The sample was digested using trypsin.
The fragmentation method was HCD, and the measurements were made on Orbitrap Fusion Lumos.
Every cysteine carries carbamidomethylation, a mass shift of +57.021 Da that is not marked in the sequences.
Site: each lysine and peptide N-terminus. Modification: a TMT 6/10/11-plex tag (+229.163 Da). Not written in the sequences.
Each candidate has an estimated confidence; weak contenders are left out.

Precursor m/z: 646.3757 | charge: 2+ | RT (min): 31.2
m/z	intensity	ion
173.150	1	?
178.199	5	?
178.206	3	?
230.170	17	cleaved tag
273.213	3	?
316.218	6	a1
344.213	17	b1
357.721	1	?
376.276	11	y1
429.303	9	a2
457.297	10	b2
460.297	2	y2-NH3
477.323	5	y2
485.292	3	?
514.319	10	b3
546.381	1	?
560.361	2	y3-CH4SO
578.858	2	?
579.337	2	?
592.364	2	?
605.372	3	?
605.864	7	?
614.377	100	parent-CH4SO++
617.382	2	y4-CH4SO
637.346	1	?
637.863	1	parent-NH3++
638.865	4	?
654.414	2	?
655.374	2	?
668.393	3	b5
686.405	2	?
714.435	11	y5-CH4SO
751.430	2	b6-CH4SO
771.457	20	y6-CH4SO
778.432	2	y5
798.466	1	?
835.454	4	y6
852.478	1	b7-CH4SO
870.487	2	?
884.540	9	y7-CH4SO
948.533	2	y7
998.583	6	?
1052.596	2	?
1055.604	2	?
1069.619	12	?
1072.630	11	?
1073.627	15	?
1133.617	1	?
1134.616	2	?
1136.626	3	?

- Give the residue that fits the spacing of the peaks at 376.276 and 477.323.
  The spacing of 101.047 matches threonine (T), whose residue mass is 101.048.

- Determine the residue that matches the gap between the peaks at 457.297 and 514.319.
  The two peaks differ by 57.022; this matches glycine (G), residue mass 57.021.

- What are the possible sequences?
  NLGPGM(ox)TK, secure

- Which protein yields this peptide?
  Vinculin (Vcl, Q64727), residues 163 to 170.

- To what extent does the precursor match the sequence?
  Compared with the calculated m/z (646.3759), the error amounts to -0.2 ppm.

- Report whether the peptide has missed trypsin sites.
  No site was missed.